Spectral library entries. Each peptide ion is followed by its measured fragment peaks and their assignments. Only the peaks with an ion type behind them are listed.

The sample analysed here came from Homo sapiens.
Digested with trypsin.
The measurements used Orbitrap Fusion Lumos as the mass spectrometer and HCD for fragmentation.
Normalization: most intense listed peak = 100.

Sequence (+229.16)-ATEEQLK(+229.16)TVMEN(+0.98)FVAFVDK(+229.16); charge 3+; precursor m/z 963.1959
120.080 20 F immonium
230.170 82 whole tag
301.207 20 b1+
376.276 74 y1+
491.302 23 y2+
531.296 11 b3+
590.370 13 y3+
629.875 19 b7++
660.344 9 b4+
680.395 22 b8++
720.935 8 b9-H2O++
729.932 29 b9++
737.435 20 y4+
788.394 11 b5+
795.454 24 b10++
808.476 26 y5+
859.976 30 b11++
901.490 10 b6+
907.541 15 y6+
917.487 100 b12++
957.190 9 precursor-H2O+++
957.528 18 precursor-NH3+++
991.018 20 b13++
991.523 31 b13++ M+1
1040.560 13 b14++
1054.612 60 y7+
1076.078 10 b15++
1149.596 11 b16++
1169.641 17 y8+
1170.623 9 y16-NH3++
1258.724 8 b7+
1298.672 10 y9+
1429.715 10 y10+
Assignment confidence: secure

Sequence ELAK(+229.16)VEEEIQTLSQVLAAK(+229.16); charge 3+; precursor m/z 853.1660
173.129 7 int(LS-CO)
201.124 10 int(LS)
212.103 9 int(QT-H2O)
215.139 15 a2+
216.097 12 int(SQ)
229.119 9 int(VE)
230.113 8 int(QT)
230.170 49 whole tag
241.082 8 int(EE-H2O)
242.149 7 int(IQ)
243.135 7 b2+
259.093 10 int(EE)
315.166 8 int(SQV)
376.277 61 y1+
447.314 75 y2+
518.350 89 y3+
542.389 7 int(LAK(+229.16))
579.316 20 b8++
631.436 100 y4+
635.859 15 b9++
671.435 12 b4+
730.502 36 y5+
741.408 13 b11-H2O++
741.908 16 b11-NH3++
770.497 18 b5+
841.534 7 y6-NH3+
858.566 13 y6+
899.539 23 b6+
945.589 42 y7+
1028.583 18 b7+
1157.621 39 b8+
1270.709 29 b9+
1398.764 14 b10+
Assignment confidence: secure